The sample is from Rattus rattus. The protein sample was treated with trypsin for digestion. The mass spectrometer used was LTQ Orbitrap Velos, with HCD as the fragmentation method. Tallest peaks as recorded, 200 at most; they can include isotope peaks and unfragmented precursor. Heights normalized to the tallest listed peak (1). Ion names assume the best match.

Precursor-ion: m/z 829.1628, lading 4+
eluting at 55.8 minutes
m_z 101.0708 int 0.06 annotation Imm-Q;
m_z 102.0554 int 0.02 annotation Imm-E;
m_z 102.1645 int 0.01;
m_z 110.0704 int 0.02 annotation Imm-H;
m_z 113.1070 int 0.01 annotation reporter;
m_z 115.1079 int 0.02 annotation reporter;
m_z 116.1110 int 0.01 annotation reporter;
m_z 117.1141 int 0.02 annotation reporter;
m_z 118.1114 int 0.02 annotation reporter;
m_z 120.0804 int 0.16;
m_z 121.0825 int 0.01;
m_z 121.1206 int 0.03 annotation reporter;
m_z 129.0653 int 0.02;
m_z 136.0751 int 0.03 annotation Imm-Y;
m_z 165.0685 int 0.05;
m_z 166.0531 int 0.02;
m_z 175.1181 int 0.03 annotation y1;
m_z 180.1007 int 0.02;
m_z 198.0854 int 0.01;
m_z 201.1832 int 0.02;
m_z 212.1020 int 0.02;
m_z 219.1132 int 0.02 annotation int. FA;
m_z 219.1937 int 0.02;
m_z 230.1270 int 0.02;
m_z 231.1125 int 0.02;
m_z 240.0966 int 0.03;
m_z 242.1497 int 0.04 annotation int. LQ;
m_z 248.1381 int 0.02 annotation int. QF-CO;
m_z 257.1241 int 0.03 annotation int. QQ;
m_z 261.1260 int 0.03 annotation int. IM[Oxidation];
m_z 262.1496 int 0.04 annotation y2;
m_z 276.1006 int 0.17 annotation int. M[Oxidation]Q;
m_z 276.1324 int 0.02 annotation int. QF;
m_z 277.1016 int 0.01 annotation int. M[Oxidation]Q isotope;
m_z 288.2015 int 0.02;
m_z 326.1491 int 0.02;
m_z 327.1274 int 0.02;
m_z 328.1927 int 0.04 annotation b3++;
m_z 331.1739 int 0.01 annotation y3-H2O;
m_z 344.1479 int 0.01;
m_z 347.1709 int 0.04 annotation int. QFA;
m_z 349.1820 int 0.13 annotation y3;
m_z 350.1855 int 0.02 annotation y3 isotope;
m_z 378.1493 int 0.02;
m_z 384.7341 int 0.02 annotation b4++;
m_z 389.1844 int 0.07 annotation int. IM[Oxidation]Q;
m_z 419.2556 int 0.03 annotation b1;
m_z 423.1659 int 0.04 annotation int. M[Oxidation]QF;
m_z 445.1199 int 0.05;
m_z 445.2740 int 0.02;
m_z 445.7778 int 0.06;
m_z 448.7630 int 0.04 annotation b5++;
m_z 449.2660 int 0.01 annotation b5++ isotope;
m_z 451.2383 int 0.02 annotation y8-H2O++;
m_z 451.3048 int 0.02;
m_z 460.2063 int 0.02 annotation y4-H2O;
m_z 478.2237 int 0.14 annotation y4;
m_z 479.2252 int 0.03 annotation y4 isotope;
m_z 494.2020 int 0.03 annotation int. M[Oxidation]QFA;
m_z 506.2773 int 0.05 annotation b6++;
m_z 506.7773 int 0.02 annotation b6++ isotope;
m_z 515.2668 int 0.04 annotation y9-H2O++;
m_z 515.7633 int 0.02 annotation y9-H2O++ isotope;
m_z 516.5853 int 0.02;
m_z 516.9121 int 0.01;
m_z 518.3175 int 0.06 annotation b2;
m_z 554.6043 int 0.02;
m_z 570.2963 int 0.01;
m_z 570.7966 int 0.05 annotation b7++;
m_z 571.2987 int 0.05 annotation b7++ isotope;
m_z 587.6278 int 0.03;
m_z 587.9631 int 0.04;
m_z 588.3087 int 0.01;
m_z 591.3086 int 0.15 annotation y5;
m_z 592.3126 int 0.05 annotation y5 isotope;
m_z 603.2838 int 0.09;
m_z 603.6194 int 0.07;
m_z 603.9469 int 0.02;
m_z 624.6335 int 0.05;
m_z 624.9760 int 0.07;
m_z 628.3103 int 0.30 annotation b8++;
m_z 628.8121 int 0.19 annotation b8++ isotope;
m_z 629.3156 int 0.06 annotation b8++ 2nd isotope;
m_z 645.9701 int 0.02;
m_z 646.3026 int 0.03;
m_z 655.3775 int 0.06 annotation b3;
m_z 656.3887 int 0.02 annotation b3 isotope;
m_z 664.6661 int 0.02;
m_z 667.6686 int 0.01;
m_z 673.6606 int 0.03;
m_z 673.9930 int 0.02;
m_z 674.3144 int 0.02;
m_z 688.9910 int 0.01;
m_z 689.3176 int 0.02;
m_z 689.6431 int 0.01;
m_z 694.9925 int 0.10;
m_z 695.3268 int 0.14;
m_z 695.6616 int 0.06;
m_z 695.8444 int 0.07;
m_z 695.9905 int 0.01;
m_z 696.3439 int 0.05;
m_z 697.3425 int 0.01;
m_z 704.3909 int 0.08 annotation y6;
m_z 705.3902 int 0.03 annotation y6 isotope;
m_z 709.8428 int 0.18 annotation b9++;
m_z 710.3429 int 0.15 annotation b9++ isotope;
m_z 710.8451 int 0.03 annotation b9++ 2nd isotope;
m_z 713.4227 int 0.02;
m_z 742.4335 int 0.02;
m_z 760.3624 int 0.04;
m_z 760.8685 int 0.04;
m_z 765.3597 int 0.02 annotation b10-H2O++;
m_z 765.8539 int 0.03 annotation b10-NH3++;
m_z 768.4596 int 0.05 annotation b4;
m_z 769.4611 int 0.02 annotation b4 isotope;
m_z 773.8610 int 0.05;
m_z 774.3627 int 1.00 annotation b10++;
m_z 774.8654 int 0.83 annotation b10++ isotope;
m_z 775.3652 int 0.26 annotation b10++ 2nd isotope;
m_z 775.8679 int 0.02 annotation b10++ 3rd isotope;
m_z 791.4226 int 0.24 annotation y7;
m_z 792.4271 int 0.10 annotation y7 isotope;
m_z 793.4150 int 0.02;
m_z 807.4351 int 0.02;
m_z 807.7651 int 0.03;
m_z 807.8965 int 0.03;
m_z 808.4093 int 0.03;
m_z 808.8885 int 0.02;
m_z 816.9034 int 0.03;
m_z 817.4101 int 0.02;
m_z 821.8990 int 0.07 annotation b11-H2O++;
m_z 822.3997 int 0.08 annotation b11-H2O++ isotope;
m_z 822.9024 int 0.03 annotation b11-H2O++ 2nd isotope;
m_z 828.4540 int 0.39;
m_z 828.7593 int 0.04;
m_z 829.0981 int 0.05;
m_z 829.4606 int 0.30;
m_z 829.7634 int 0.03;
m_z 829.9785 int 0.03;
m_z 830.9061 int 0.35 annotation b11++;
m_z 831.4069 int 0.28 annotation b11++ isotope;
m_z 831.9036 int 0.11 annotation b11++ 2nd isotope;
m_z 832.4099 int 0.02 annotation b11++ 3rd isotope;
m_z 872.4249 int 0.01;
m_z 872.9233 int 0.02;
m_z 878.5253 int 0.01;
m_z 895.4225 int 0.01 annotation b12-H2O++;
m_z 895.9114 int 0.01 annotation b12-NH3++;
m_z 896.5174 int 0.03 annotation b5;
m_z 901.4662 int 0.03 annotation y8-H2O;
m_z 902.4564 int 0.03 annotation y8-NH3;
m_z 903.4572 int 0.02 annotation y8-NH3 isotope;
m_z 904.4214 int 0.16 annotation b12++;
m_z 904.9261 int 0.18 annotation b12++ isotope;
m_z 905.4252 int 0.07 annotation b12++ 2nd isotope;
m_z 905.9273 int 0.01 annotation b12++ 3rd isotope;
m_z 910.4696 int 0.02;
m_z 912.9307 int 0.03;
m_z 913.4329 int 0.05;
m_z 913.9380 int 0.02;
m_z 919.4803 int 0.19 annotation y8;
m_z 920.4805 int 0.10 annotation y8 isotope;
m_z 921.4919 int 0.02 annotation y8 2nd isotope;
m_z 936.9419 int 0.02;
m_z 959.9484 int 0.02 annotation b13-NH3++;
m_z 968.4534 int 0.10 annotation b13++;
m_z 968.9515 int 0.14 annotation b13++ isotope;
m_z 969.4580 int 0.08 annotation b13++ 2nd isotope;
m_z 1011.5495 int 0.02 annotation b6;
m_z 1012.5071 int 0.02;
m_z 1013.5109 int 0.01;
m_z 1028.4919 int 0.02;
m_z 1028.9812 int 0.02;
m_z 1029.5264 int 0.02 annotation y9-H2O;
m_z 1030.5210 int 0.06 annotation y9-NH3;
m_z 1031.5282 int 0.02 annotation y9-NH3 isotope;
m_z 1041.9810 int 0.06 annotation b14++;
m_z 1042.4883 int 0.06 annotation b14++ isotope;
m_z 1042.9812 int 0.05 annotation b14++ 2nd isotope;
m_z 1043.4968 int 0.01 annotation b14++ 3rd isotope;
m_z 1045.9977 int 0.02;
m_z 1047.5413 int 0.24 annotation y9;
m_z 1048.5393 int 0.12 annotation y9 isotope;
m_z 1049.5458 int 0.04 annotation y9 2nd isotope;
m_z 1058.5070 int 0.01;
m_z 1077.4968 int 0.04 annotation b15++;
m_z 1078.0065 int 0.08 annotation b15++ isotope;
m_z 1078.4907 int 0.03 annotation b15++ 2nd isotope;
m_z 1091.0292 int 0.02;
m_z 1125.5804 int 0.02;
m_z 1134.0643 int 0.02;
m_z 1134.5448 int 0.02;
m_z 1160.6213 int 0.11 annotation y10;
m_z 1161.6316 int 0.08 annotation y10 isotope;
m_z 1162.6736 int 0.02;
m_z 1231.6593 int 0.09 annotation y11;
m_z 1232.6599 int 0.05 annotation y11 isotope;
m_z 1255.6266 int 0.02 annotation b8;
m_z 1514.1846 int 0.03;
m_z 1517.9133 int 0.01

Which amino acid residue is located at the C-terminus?
Arginine, i.e. R.

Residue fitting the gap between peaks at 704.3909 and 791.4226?
The two peaks differ by 87.0317; this matches serine (S), residue mass 87.0320.

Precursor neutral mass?
Evaluating 4 × (m/z − 1.00728) gives 3312.622 Da.

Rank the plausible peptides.
[iTRAQ8plex]-NVHLQDEDYEIM[Oxidation]QFAIQQSLLESSR [almost certain]